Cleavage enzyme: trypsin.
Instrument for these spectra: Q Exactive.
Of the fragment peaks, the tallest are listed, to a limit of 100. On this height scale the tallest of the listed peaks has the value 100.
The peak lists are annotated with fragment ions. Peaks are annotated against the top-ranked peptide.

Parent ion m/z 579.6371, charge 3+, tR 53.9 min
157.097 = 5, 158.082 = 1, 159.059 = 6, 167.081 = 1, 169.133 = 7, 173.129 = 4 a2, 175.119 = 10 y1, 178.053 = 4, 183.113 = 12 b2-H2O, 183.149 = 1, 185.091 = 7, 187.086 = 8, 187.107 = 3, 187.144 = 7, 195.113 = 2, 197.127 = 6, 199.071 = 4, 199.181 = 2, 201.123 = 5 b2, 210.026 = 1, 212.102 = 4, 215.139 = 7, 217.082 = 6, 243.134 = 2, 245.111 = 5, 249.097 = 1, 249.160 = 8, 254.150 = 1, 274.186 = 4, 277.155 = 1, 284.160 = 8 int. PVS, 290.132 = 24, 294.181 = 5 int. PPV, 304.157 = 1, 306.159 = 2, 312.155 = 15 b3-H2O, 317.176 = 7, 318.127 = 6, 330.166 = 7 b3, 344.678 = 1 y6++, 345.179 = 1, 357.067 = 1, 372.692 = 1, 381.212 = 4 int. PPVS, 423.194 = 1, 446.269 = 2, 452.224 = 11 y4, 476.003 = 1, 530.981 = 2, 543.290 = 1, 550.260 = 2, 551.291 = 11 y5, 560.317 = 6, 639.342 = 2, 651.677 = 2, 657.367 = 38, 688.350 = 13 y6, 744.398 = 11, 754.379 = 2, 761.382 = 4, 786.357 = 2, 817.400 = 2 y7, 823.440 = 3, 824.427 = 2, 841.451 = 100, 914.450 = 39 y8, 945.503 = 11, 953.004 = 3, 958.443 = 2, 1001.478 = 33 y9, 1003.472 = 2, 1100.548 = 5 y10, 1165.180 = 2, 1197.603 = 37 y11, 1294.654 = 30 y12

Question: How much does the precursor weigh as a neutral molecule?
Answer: 1735.889 Da, obtained as 3 × (m/z − 1.00728).

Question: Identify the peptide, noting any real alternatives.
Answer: ISELPPVSPEHVGGYR
How sure: very high, 99%

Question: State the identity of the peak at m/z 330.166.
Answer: m/z 330.166 is assigned as b3, that is, the first 3 residues (ISE), charge 1+.

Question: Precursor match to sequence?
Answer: Against the calculated m/z of 579.6371, the error is +0.1 ppm.

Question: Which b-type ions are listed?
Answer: b2 and b3.